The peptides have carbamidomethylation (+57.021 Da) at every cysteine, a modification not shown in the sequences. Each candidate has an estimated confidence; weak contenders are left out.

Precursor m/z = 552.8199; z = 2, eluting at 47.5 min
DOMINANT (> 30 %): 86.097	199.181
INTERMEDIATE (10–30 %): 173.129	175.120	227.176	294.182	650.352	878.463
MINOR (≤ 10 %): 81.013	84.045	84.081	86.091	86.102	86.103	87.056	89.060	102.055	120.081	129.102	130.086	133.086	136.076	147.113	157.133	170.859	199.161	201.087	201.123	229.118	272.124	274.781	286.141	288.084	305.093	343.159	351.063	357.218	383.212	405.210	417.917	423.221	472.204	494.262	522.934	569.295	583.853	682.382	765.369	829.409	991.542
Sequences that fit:
#1 IIIDGVAEFK - 0.99
Mods: none | Precursor error: +2.3 ppm | Intensity explained: 77% | Backbone bonds with an ion: 7 of 9 | From protein: Alanine--tRNA ligase (ALA1, A0A8S8ZG11) | Residues: 689-698 | Taxon: Sordaria macrospora | Precursor neutral mass: 1103.625 Da | Residues whose order the peaks leave open: I3-D4, G5-V6
Annotation: 84.045 is imm. E-H2O; 84.081 is imm. K-NH3; 86.097 is imm. L/I; 102.055 is imm. E; 120.081 is imm. F; 129.102 is y1-H2O+; 130.086 is y1-NH3+; 147.113 is y1+; 199.181 is a2+; 201.087 is internal-AE; 201.123 is internal-ID-CO; 227.176 is b2+; 229.118 is internal-ID; 272.124 is internal-DGV; 286.141 is internal-IDG; 294.182 is y2+; 343.159 is internal-DGVA; 405.210 is y3-H2O+; 423.221 is y3+; 494.262 is y4+; 650.352 is y6+; 878.463 is y8+; 991.542 is y9+

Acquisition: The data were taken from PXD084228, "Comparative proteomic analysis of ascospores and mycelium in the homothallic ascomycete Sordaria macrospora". Sample source (organism): Sordaria macrospora. Sample conditions: genotype: wild type; medium: SWG medium. The digesting enzyme was trypsin. Data were collected with HCD fragmentation on Q Exactive HF.